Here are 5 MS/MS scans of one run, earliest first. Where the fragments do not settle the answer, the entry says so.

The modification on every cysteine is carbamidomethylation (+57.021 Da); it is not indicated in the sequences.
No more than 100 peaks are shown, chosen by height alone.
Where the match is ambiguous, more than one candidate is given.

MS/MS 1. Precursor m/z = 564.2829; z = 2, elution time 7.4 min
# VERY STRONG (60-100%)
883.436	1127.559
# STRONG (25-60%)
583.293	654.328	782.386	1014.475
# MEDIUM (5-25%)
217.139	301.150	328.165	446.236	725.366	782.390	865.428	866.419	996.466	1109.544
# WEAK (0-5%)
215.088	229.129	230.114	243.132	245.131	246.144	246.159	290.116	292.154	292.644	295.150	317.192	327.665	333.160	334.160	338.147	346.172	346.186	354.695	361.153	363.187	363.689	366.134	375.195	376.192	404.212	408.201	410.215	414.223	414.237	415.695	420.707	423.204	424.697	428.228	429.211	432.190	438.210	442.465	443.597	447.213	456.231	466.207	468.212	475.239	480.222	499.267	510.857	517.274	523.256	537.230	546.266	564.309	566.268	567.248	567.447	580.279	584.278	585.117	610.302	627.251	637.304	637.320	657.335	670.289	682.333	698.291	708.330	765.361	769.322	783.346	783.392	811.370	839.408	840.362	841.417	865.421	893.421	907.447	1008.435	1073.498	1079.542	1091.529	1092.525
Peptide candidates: {"LMTGAAHEAAR": "99%"}
Source protein: tRNA pseudouridine synthase A (truA, B2UNB6)
Position in protein: 206-216
Fragment assignments:
  883.436 y9
  1127.559 precursor
  1014.475 y10
  583.293 y5
  654.328 y6
  446.236 y4
  725.366 y7
  865.428 y9-H2O
  996.466 y10-H2O
  301.150 internal-TGAA
  782.390 y8
  328.165 b3-H2O
  217.139 a2
  866.419 y9-NH3
  783.392 y8 isotope
  317.192 y3
  245.131 b2
  765.361 y8-NH3
  708.330 y7-NH3
  811.370 b8
  566.268 y5-NH3
  682.333 b7
  292.154 y5²⁺
  246.159 y2
  429.211 y4-NH3
  363.187 y7²⁺
  230.114 internal-TGA
  338.147 internal-AHE
  327.665 y6²⁺
  637.304 y6-NH3
  290.116 internal-MTG
  428.228 y4-H2O
  361.153 internal-MTGA
  456.231 b5-H2O
  229.129 y2-NH3

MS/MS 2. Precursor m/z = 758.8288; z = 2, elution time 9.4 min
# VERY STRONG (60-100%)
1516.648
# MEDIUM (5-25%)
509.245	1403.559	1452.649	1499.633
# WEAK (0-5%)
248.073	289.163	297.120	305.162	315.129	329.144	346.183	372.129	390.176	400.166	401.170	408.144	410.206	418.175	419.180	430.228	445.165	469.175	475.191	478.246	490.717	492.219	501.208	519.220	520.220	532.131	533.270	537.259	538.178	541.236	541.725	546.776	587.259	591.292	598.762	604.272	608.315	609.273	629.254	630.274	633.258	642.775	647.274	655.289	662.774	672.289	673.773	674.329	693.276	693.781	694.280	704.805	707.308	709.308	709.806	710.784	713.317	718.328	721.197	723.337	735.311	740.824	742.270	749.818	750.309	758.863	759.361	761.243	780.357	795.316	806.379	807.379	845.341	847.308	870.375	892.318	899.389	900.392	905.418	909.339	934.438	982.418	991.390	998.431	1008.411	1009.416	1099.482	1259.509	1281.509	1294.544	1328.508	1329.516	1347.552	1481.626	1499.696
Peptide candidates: {"LGSCTQM[Oxidation]DVYGNR": "99%"}
Source protein: Prepilin-type N-terminal cleavage/methylation domain-containing protein (Amuc_1525, B2ULF9)
Position in protein: 274-286
Fragment assignments:
  1516.648 precursor
  509.245 y4
  1403.559 y12
  998.431 y8
  723.337 y6
  1259.509 y10
  346.183 y3
  673.773 y11²⁺
  870.375 y7
  1099.482 y9
  749.818 precursor-H2O²⁺
  608.315 y5
  750.309 precursor-NH3²⁺
  934.438 y8-CH4SO
  541.236 y9-H2O²⁺
  501.208 b5-H2O
  289.163 y2
  541.725 y9-NH3²⁺
  845.341 b8-CH4SO
  991.390 b9-NH3
  647.274 b6
  694.280 y12-NH3²⁺ isotope
  492.219 y4-NH3
  1008.411 b9
  909.339 b8
  418.175 b4
  400.166 b4-H2O
  1009.416 b9 isotope
  591.292 y5-NH3
  693.781 y12-NH3²⁺
  693.276 y12-H2O²⁺
  390.176 a4
  519.220 b5
  806.379 y7-CH4SO
  419.180 b4 isotope
  490.717 y8-H2O²⁺
  892.318 b8-NH3

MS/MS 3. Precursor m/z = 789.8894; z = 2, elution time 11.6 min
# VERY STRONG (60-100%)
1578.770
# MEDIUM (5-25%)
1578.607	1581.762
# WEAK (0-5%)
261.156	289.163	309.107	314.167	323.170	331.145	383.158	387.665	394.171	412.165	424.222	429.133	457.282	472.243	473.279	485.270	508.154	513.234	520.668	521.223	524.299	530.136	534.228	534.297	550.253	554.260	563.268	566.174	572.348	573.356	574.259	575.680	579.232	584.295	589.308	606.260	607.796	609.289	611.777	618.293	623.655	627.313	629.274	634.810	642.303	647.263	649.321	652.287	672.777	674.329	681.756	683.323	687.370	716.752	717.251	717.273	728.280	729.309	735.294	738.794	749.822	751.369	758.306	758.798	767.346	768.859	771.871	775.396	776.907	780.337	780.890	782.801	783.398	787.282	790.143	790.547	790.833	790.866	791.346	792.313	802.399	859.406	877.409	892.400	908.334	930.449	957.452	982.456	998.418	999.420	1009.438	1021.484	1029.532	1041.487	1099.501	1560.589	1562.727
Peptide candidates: {"KEEYVQDDVALNR": "60%"}
Fragment assignments:
  1578.770 precursor
  649.321 b5
  930.449 y8
  892.400 b7
  780.890 precursor-H2O²⁺
  802.399 y7
  289.163 y2
  1029.532 y9
  687.370 y6
  473.279 y4
  572.348 y5
  550.253 b4

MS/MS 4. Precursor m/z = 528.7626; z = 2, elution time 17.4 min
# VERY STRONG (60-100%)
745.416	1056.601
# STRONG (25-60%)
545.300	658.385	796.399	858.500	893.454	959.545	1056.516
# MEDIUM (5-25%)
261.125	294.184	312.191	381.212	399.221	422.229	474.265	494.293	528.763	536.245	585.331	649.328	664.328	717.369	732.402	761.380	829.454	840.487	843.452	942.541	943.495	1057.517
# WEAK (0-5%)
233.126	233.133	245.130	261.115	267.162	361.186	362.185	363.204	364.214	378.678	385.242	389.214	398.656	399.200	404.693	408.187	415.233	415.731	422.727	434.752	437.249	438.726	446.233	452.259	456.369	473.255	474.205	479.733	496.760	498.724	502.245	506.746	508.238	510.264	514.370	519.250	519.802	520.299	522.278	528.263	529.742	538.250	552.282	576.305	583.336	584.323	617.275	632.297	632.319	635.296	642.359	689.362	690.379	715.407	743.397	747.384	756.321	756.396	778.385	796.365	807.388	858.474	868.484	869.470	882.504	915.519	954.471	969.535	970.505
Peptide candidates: {"YPFLM[Oxidation]VDR": "99%"}
Source protein: Multifunctional fusion protein (lpxC, B2UNL5)
Position in protein: 311-318
Fragment assignments:
  893.454 y7
  1056.516 precursor
  796.399 y6
  649.328 y5
  1057.517 precursor isotope
  528.763 precursor²⁺
  732.402 y6-CH4SO
  585.331 y5-CH4SO
  829.454 y7-CH4SO
  536.245 y4
  261.125 b2
  233.126 a2
  438.726 y7-NH3²⁺
  632.297 y5-NH3
  389.214 y3
  496.760 precursor-CH4SO²⁺
  408.187 b3
  778.385 y6-H2O
Probable second peptide in the scan: PTISLALGER (2+, m/z 528.80): b3 312.191, b4 399.221, y4 474.265, y5 545.300, y6 658.385, y7 745.416, y8 858.500, y9 959.545

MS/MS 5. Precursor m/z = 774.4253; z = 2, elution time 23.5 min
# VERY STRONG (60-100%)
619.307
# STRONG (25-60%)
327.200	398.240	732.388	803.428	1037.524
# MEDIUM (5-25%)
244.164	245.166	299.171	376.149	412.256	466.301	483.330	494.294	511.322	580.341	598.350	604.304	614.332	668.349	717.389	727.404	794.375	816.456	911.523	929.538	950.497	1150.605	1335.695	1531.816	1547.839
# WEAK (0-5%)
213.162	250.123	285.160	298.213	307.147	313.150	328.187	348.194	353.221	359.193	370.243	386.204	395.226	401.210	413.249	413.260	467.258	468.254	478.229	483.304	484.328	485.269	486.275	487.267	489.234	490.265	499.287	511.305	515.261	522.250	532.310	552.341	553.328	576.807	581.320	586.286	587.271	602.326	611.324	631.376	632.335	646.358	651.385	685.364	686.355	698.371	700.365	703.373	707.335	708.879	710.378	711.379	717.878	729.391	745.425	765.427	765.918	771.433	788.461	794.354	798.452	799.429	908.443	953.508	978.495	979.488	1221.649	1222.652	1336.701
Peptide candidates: {"LVNALSFALPYDPK": "99%"}
Source protein: Glycoside hydrolase family 31 (Amuc_1008, B2UQU9)
Position in protein: 1216-1229
Fragment assignments:
  619.307 y5
  1037.524 y9
  398.240 b4
  732.388 y6
  327.200 b3
  803.428 y7
  950.497 y8
  1547.839 precursor
  511.322 b5
  727.404 b7-H2O
  598.350 b6
  1335.695 y12
  299.171 internal-NAL
  1150.605 y10
  929.538 b9
  816.456 b8
  376.149 internal-PYD
  483.330 a5
  244.164 y2
  911.523 b9-H2O
  580.341 b6-H2O
  668.349 y12²⁺
  494.294 b5-NH3
  799.429 b8-NH3
  386.204 internal-NALS
  484.328 a5 isotope
  765.427 precursor-H2O²⁺
  359.193 y3
  611.324 y11²⁺
  745.425 b7
  581.320 b6-NH3
  765.918 precursor-NH3²⁺
  798.452 b8-H2O
  370.243 a4
  1336.701 y12 isotope
  602.326 y11-H2O²⁺
  788.461 a8
  708.879 y13-H2O²⁺
  213.162 b2
  717.878 y13²⁺
  1221.649 y11
  522.250 y4
  489.234 internal-LPYD

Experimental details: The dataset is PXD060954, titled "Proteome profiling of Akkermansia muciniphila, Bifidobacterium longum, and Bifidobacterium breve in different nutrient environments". The specimen is from Akkermansia muciniphila ATCC BAA-835. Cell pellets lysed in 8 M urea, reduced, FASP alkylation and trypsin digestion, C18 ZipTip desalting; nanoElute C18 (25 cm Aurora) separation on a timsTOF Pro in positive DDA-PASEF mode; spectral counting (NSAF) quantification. The protein sample was treated with trypsin for digestion. The spectra were recorded on timsTOF Pro.